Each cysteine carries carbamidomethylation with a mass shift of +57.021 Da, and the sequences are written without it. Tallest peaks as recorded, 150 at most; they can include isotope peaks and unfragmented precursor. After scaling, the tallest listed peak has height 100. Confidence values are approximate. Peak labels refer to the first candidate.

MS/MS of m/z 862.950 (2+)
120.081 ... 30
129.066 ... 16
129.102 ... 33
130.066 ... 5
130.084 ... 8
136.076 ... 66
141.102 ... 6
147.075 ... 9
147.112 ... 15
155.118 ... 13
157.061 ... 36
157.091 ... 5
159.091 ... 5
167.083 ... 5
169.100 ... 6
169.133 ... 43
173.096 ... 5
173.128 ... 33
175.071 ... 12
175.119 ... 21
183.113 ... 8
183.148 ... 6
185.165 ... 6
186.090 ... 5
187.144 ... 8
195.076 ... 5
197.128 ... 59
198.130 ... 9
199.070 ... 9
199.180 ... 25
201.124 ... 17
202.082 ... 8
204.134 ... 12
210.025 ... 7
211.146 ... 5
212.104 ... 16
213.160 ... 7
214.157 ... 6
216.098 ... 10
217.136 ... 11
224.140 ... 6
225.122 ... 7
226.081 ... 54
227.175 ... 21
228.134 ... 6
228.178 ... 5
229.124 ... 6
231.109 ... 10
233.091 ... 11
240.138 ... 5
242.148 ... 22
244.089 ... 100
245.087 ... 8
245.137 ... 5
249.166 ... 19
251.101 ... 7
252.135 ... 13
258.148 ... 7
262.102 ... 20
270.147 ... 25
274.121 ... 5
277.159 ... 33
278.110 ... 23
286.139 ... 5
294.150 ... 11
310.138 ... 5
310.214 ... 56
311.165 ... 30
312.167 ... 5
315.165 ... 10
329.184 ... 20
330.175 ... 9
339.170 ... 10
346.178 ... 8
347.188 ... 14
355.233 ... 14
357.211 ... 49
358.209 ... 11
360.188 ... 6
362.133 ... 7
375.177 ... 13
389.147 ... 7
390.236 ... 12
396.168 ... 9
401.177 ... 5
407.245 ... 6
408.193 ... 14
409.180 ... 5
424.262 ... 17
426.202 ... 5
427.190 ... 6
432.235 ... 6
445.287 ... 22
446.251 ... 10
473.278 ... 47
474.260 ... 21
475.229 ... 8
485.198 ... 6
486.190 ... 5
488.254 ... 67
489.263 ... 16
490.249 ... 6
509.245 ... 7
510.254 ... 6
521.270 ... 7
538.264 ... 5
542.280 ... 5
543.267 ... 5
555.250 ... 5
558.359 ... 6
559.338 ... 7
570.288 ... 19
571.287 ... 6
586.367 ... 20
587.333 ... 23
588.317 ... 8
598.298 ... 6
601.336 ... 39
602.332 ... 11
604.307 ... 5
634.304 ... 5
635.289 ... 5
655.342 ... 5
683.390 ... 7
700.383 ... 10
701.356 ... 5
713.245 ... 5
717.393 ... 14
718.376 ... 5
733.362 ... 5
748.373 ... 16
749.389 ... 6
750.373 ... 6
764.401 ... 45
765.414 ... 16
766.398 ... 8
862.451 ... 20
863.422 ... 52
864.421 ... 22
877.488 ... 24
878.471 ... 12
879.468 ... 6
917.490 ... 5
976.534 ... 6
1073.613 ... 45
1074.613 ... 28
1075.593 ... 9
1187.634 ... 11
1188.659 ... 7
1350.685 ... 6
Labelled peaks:
  244.089 b3-18
  488.254 y4
  136.076 Imm-Y
  310.214 PVI internal
  357.211 y3
  473.278 PVIY internal
  1073.613 y9
  764.401 y6
  601.336 y5
  157.061 b2-18
  129.102 y1-18
  1074.613 y9 isotope
  877.488 y7
  262.102 b3
  147.112 y1
  408.193 YIM internal
  175.071 b2
  390.236 IYI internal
  1187.634 y10
  147.075 a2
  130.084 y1-17
  976.534 y8
  1350.685 b12-18
Possible sequences:
1) SSSIYNPVIYIMLN(-17.03)K	0.75
2) another sequence or form	0.25

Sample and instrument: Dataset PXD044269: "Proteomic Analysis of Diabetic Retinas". The material is from Mus musculus. The study asks how diabetes changes the retinal proteome and O-glycoproteome in mice. Retinas from streptozotocin-induced diabetic and vehicle-treated control mice were taken 12 weeks after injection and analysed by global GeLC-MS/MS proteomics, with a separate O-glycan enriched workflow. Sample conditions: strain: C57BL/6J; material: retina; extract: global proteome (no glycan enrichment). Proteolytic enzyme: trypsin. MS2 spectra: HCD, acquired on LTQ Orbitrap Velos.